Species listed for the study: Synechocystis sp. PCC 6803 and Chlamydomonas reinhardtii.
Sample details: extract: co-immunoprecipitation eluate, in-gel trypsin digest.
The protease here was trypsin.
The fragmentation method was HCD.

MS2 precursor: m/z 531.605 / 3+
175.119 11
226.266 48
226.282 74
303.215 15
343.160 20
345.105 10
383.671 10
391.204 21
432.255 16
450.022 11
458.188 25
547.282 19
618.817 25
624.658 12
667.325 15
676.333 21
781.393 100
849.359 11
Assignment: GALDGGLDIPHN(deam)EKR 0.99
Formula: C67H109N21O24; Monoisotopic mass: 1591.7954 Da; Matched intensity: 57%; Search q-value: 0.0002; Protein's organism: Chlamydomonas reinhardtii; Measured neutral mass: 1591.793 Da; Order taken from the database: G1-L3, G5-I9, P10-H11
Fragment matches:
- 175.119: y(1)
- 303.215: y(2)
- 343.160: LDGG internal
- 391.204: y(6)^2+
- 432.255: y(3)
- 547.282: y(4)
- 618.817: y(11)^2+
- 667.325: y(5)-NH3
- 676.333: y(12)^2+
- 781.393: y(6)